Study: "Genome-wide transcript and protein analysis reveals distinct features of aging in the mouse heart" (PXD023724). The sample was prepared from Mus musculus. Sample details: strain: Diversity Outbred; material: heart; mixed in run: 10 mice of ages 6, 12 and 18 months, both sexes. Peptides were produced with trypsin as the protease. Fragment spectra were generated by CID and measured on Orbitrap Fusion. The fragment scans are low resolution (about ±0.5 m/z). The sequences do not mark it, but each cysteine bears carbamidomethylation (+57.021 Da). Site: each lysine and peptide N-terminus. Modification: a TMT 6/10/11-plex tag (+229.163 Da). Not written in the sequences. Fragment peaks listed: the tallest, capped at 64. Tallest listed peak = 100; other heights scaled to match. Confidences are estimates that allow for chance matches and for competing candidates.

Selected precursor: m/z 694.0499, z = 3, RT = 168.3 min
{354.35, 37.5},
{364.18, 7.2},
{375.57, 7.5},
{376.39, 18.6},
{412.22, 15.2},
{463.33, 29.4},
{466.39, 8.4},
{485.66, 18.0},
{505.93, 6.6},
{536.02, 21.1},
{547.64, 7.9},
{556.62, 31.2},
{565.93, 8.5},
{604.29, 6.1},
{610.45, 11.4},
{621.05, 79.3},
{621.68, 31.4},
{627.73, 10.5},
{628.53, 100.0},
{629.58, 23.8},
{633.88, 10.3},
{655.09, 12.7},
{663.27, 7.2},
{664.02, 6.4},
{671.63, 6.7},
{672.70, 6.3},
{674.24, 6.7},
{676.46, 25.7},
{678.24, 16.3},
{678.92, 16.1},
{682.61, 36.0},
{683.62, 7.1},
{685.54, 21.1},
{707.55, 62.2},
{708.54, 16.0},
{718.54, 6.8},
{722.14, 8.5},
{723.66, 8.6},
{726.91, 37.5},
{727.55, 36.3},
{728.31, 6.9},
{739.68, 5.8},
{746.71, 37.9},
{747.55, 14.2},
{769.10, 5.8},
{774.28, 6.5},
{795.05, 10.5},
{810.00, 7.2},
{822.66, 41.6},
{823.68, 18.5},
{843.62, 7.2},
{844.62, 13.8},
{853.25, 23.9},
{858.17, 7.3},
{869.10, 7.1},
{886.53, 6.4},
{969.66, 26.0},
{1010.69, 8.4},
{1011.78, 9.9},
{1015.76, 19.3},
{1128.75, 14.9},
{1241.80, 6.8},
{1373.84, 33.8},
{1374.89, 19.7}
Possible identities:
  DIGLPN[Deamidated]GLTFDPFSK | 95%
Mods: deamidation on N6
Chemical formula: C91[13C]8H152N18[15N]2O28
Monoisotopic mass: 2079.1294 Da
Cleavages seen: 9 of 14
Measured neutral mass: 2079.128 Da
Order not fixed by the main ion series: D1-L4, P5-N6, G7-L8
Fragment matches: y1 = 376.39 | y2 = 463.33 | y3 = 610.45 | y4 = 707.55 | y4++ = 354.35 | y5 = 822.66 | y6 = 969.66 | y6++ = 485.66 | y7++ = 536.02 | y9++ = 621.05 | y11++ = 726.91 | b4 = 628.53 | b8 = 1010.69 | b8++ = 505.93 | b9++ = 556.62 | b11 = 1373.84 | b14++ = 853.25 | b9-H2O++ = 547.64 | b10-NH3 = 1241.80 | b4 isotope = 629.58 | y4 isotope = 708.54 | y5 isotope = 823.68 | b11 isotope = 1374.89